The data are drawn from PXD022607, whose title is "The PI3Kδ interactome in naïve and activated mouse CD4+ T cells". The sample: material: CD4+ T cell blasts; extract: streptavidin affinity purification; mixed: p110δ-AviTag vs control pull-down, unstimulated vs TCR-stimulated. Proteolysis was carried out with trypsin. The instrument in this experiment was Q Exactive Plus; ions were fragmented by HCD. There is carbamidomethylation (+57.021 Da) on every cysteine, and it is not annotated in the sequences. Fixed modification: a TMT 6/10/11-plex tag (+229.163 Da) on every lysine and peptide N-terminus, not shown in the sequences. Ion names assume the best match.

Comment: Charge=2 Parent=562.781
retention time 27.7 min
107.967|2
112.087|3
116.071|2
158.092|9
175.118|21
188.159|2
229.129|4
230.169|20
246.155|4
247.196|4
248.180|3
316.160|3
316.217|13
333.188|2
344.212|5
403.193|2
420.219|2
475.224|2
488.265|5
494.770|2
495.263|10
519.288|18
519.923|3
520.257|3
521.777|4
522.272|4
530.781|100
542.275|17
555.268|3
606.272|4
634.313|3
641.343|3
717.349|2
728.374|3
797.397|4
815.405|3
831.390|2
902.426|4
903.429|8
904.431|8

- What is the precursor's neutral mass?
  It comes to 1123.547 Da, via (m/z − 1.00728) × 2.

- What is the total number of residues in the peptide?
  8 amino acid residues.

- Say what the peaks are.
  - y1, 175.118
- y2, 246.155
- y3, 333.188
- y4, 420.219
- y5, 519.288
- y6, 634.313
- b1, 344.212
- b3, 606.272
- y1-NH3, 158.092
- y2-NH3, 229.129
- y3-NH3, 316.160
- y4-NH3, 403.193
- y7-CH4SO, 717.349
- b3-CH4SO, 542.275
- b4-CH4SO, 641.343
- b5-CH4SO, 728.374
- b6-CH4SO, 815.405
- a1, 316.217
- prec-CH4SO²⁺, 530.781
- imm R-NH3, 112.087
- whole tag, 230.169

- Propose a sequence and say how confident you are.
  NM[Oxidation]DVSSAR (99%)

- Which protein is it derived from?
  Guanylate-binding protein 2 (Gbp2, Q9Z0E6), residues 397 to 404.

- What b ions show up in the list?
  b1 and b3.